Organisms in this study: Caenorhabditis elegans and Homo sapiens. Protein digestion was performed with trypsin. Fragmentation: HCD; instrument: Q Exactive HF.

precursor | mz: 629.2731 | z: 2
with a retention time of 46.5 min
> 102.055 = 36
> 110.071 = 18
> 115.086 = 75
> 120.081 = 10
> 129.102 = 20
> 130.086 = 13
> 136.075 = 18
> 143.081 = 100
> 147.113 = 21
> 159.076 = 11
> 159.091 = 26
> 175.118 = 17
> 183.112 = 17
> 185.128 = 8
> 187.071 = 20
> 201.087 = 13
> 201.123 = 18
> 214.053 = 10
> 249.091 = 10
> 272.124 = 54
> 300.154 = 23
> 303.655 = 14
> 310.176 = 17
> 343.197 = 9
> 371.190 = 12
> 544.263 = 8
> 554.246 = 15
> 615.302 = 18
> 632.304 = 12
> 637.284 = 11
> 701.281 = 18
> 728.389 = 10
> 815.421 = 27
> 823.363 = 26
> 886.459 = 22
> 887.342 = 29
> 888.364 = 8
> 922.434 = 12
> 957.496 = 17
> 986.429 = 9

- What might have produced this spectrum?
  AAEVWM(ox)DEYK (99%)

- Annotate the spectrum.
  147.11  y1
310.18  y2
554.25  y4
701.28  y5
986.43  y7
143.08  b2
272.12  b3
371.19  b4
129.10  y1-H2O
130.09  y1-NH3
637.28  y5-CH4SO
823.36  y6-CH4SO
922.43  y7-CH4SO
115.09  a2
343.20  a4
201.09  internal-AE
300.15  internal-AEV
102.06  imm. E
136.08  imm. Y
159.09  imm. W

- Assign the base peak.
  The ion b2 gives the peak at m/z 143.081; it corresponds to the first 2 residues (AA), charge 1+.

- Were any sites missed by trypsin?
  It has none.